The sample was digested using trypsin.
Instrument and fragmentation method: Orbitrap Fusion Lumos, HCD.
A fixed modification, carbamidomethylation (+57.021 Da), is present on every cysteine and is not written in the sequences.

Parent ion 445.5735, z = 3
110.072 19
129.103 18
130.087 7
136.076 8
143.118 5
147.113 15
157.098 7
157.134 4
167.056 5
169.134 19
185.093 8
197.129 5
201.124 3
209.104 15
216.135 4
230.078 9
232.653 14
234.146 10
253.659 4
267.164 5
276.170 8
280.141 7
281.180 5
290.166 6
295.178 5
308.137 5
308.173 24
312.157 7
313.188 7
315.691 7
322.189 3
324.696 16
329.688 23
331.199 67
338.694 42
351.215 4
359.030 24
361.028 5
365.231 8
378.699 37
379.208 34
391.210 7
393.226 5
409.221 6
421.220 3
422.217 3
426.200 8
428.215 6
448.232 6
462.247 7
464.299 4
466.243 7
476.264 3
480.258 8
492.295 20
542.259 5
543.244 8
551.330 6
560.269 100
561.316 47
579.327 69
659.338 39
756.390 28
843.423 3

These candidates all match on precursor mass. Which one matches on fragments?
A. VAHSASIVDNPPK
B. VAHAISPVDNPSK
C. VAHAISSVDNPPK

B: VAHAISPVDNPSK.

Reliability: very strong, 99%
Peak identities: y_1 = 147.113; y_2 = 234.146; y_3 = 331.199; y_5 = 560.269; y_6 = 659.338; y_7 = 756.390; y_7++ = 378.699; y_8 = 843.423; y_8++ = 422.217; b_3 = 308.173; b_4 = 379.208; b_5 = 492.295; b_6 = 579.327; b_6++ = 290.166; b_7++ = 338.694; y_1-H2O = 129.103; y_1-NH3 = 130.087; y_2-H2O = 216.135; y_3-H2O = 313.188; y_3-H2O++ = 157.098; y_4-NH3 = 428.215; y_5-H2O = 542.259; y_5-NH3 = 543.244; b_6-H2O = 561.316; b_7-H2O++ = 329.688; a_2 = 143.118; a_4 = 351.215; a_5 = 464.299; a_6 = 551.330; int PV-CO = 169.134; int SP = 185.093; int PV = 197.129; int IS = 201.124; int AH = 209.104; int DN = 230.078; int AHA = 280.141; int PVD = 312.157; int HAI = 322.189; int AHAI = 393.226; int HAIS = 409.221; int PVDN = 426.200; imm(H) = 110.072